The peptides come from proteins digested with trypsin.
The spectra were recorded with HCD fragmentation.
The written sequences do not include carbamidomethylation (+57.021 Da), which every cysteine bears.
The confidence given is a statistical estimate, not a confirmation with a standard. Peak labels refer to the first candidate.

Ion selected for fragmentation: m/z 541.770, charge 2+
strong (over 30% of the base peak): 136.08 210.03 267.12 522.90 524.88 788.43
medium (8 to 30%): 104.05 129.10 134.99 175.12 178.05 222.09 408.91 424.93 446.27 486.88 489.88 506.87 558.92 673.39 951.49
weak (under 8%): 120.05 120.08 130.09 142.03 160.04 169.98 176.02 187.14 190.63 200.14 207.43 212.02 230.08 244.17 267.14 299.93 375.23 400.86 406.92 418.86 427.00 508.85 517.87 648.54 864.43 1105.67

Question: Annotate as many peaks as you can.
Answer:
m/z 104.05: imm. M
m/z 136.08: imm. Y
m/z 175.12: y1
m/z 267.12: a2
m/z 375.23: y3
m/z 446.27: y4
m/z 673.39: y6
m/z 788.43: y7
m/z 951.49: y8

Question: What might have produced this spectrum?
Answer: MYDNIASLR
Certainty: 99%

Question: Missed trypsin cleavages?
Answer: Missed cleavages: none.

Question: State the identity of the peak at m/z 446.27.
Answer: For m/z 446.27, the assignment is y4: the last 4 residues (ASLR), charge 1+.

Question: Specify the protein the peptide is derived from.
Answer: Dynein axonemal heavy chain 10 (DNAH10, Q8IVF4), residues 1595 to 1603.